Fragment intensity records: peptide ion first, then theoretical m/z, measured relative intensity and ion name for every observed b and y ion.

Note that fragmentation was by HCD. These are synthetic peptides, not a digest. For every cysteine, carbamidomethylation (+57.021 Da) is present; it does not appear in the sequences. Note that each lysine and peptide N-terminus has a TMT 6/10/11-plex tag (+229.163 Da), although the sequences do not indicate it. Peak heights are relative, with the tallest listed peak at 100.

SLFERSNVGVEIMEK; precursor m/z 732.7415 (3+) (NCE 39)
317.202, 13 b1
376.276, 100 y1
430.286, 12 b2
431.753, 8 b5²⁺
505.318, 33 y2
532.290, 11 b7²⁺
577.355, 17 b3
610.335, 17 b9²⁺
636.359, 37 y3
659.869, 16 b10²⁺
706.397, 15 b4
724.391, 56 b11²⁺
745.914, 7 y11²⁺
749.443, 24 y4
780.933, 12 b12²⁺
846.453, 8 b13²⁺
878.485, 15 y5
883.969, 5 y13²⁺
910.974, 4 b14²⁺
940.511, 5 y14²⁺
977.554, 9 y6
1034.575, 11 y7

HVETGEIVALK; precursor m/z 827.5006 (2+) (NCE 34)
367.229, 100 b1
376.276, 62 y1
441.730, 6 b6²⁺
466.298, 54 b2
489.360, 40 y2
498.272, 6 b7²⁺
560.397, 54 y3
595.340, 41 b3
659.465, 32 y4
696.388, 18 b4
753.409, 10 b5
772.549, 20 y5
882.452, 41 b6
901.592, 6 y6
958.613, 21 y7
995.536, 28 b7
1059.661, 30 y8
1094.604, 31 b8
1165.641, 22 b9
1188.704, 40 y9
1278.725, 15 b10
1287.772, 36 y10

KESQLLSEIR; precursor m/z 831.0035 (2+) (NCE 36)
175.119, 82 y1
288.203, 100 y2
417.246, 4 y3
504.278, 10 y4
522.826, 29 b5²⁺
579.368, 39 b6²⁺
587.428, 27 b1
617.362, 7 y5
622.884, 30 b7²⁺
687.406, 53 b8²⁺
716.471, 19 b2
730.446, 11 y6
743.948, 23 b9²⁺
858.504, 6 y7
931.561, 19 b4
945.536, 29 y8
1044.645, 25 b5
1074.579, 23 y9
1157.729, 22 b6
1244.761, 10 b7
1373.804, 44 b8
1486.888, 32 b9

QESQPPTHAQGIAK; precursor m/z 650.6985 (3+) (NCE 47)
358.229, 25 b1
376.276, 32 y1
447.313, 38 y2
477.290, 1 y7²⁺
487.271, 43 b2
560.397, 7 y3
567.791, 2 b8²⁺
574.303, 46 b3
603.309, 2 b9²⁺
617.418, 26 y4
624.867, 3 y10²⁺
667.339, 1 b10²⁺
702.362, 100 b4
745.477, 12 y5
799.415, 7 b5
816.514, 12 y6
997.515, 7 b7

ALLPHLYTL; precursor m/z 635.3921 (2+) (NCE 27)
233.150, 6 y2
301.207, 1 b1
381.247, 100 b5²⁺
396.213, 4 y3
414.291, 3 b2
437.789, 93 b6²⁺
509.297, 2 y4
519.321, 62 b7²⁺
527.375, 20 b3
569.845, 33 b8²⁺
624.428, 4 b4
743.409, 3 y6
761.487, 11 b5
874.571, 4 b6

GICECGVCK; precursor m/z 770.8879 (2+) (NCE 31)
287.192, 40 b1
376.276, 62 y1
400.276, 73 b2
536.306, 77 y2
560.306, 32 b3
635.375, 16 y3
689.349, 75 b4
692.396, 57 y4
849.380, 32 b5
852.427, 75 y5
906.401, 28 b6
981.469, 41 y6
1005.469, 73 b7
1141.500, 100 y7
1165.500, 47 b8
1254.584, 25 y8

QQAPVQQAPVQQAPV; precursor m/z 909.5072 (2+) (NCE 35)
215.139, 100 y2
286.176, 12 y3
358.229, 13 b1
486.287, 35 b2
557.324, 100 b3
654.377, 7 b4
738.414, 2 y7
753.446, 45 b5
881.504, 41 b6
1009.563, 60 b7
1080.600, 87 b8
1177.653, 2 b9
1276.721, 11 b10
1404.780, 3 b11
1532.838, 4 b12
1603.875, 3 b13

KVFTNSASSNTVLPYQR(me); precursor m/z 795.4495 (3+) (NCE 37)
189.135, 41 y1
289.158, 8 y4²⁺
294.218, 16 b1²⁺
317.193, 6 y2
343.752, 23 b2²⁺
345.700, 2 y5²⁺
417.286, 32 b3²⁺
467.810, 26 b4²⁺
480.257, 7 y3
524.831, 65 b5²⁺
568.347, 92 b6²⁺
577.309, 100 y4
587.428, 20 b1
603.866, 67 b7²⁺
647.382, 52 b8²⁺
686.497, 12 b2
690.393, 61 y5
690.898, 23 b9²⁺
747.919, 45 b10²⁺
789.462, 72 y6
798.443, 39 b11²⁺
833.565, 7 b3
847.978, 13 b12²⁺
890.509, 26 y7
904.520, 6 b13²⁺
934.613, 5 b4
1004.552, 25 y8
1048.656, 9 b5
1091.584, 22 y9
1135.688, 7 b6
1178.616, 29 y10
1206.725, 6 b7
1249.654, 13 y11
1293.757, 4 b8
1336.686, 7 y12
1450.729, 6 y13
1494.832, 3 b10
1698.845, 3 y15

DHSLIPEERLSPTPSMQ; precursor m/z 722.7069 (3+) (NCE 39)
147.076, 100 y1
241.632, 19 b2²⁺
278.117, 30 y2
285.148, 34 b3²⁺
341.690, 9 b4²⁺
345.197, 72 b1
365.149, 3 y3
398.232, 2 b5²⁺
462.202, 17 y4
482.256, 36 b2
569.288, 54 b3
653.851, 8 b9²⁺
682.372, 48 b4
710.393, 3 b10²⁺
753.909, 3 b11²⁺
795.456, 30 b5
802.436, 2 b12²⁺
852.960, 5 b13²⁺
901.486, 1 b14²⁺
911.462, 2 y16²⁺
1021.552, 2 b7
1145.562, 3 y10
1150.594, 1 b8
1371.657, 7 y12

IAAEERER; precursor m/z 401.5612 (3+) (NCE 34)
175.119, 100 y1
230.635, 11 y3²⁺
295.156, 39 y4²⁺
304.162, 38 y2
343.254, 17 b1
395.196, 3 y6²⁺
414.291, 31 b2
430.715, 12 y7²⁺
450.261, 3 b6²⁺
460.263, 2 y3
485.328, 23 b3
589.305, 2 y4
614.371, 16 b4
718.348, 2 y5
743.414, 2 b5
789.385, 2 y6
860.422, 5 y7

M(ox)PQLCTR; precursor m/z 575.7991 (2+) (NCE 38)
175.119, 29 y1
276.167, 7 y2
377.206, 33 b1
387.700, 7 y6²⁺
436.197, 4 y3
549.281, 6 y4
602.317, 9 b3
677.340, 4 y5
715.401, 8 b4
774.393, 100 y6
875.432, 3 b5

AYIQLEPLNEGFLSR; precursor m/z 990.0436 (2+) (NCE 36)
175.119, 20 y1
262.151, 7 y2
301.207, 71 b1
375.235, 5 y3
464.271, 95 b2
522.303, 4 y4
577.355, 60 b3
579.325, 41 y5
705.413, 72 b4
708.367, 7 y6
818.497, 38 b5
822.410, 8 y7
935.495, 4 y8
947.540, 79 b6
1032.547, 100 y9
1044.593, 2 b7
1157.677, 7 b8
1161.590, 29 y10
1271.720, 2 b9
1274.674, 29 y11
1400.762, 5 b10
1402.733, 33 y12
1457.784, 4 b11
1515.817, 26 y13
1604.852, 2 b12
1678.880, 20 y14
1804.968, 5 b14